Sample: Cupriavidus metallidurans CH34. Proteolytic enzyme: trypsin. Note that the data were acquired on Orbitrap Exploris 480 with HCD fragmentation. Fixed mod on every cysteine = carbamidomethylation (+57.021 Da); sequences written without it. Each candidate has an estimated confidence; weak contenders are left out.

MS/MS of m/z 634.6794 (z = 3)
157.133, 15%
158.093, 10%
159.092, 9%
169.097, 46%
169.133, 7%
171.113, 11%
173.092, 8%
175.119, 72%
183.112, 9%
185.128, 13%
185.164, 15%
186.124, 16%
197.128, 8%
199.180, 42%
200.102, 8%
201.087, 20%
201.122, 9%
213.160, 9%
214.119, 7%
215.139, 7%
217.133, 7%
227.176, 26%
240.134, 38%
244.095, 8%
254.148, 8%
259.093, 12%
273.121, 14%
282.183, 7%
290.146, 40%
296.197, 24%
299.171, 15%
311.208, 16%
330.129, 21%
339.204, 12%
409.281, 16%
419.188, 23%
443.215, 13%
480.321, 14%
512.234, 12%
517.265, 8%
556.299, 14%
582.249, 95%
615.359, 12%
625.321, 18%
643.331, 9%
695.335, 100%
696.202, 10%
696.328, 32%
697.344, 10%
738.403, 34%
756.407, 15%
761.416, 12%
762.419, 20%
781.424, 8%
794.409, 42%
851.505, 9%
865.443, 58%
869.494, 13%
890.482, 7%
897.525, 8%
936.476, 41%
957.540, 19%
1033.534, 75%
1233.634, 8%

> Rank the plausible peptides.
  LLAEELSLPAAVLYEDR (99%)

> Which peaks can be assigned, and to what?
175.12 [y1], 290.15 [y2], 419.19 [y3], 582.25 [y4], 695.34 [y5], 794.41 [y6], 865.44 [y7], 936.48 [y8], 1033.53 [y9], 517.27 [y9(2+)], 1233.63 [y11], 738.40 [y13(2+)], 227.18 [b2], 556.30 [b5], 756.41 [b7], 869.49 [b8], 158.09 [y1-NH3], 273.12 [y2-NH3], 199.18 [a2], 157.13 [int(LA-CO)], 169.10 [int(PA)], 171.11 [int(AV)], 173.09 [int(AE-CO)], 183.11 [int(LS-H2O)], 185.13 [int(LA)], 185.16 [int(VL-CO)], 201.09 [int(AE)], 201.12 [int(LS)], 213.16 [int(VL)], 240.13 [int(PAA)], 259.09 [int(EE)], 282.18 [int(LPA)], 330.13 [int(AEE)], 339.20 [int(PAAV)], 443.22 [int(LAEE)]